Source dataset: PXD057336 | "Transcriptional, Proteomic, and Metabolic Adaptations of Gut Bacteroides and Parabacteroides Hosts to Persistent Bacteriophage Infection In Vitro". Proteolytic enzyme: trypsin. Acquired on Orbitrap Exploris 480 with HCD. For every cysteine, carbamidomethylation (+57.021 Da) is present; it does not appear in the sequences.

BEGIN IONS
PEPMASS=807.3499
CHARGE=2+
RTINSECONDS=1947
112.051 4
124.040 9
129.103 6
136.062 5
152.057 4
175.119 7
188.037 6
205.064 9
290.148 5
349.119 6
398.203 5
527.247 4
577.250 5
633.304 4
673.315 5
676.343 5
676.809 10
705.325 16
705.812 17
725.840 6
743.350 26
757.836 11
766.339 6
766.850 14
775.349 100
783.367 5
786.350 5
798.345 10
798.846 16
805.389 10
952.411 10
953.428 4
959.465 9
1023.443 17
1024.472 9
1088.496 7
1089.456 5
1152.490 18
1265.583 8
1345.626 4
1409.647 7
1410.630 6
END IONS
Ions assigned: y1 +R (175.12); y2 +D (290.15); y6 (676.34); y7 +E (805.39); y8 +M[Oxidation] (952.41); y9 +A (1023.44); y10 +E (1152.49); y11 +L (1265.58); y11²⁺ (633.30); y12²⁺ +S (676.81); y13 +G (1409.65); y13²⁺ (705.33); b2 +GM[Oxidation] (205.06); b4 +GS (349.12); y10-CH4SO (1088.50); b5-CH4SO (398.20); b6-CH4SO (527.25); p-CH4SO²⁺ (775.35); p-H2O²⁺ (798.35); p-NH3²⁺ (798.85)
Plausible peptides:
- GM[Oxidation]GSLEAM[Oxidation]ENGSKDR: firm
PTMs: oxidation on M2 and oxidation on M8
Chemical formula: C61H104N20O27S2
Theoretical neutral mass: 1612.6821 Da
Precursor mass error: +1.9 ppm
Share of listed intensity explained: 62%
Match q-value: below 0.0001
Residues the ladder does not order: G1-M2, N10-K13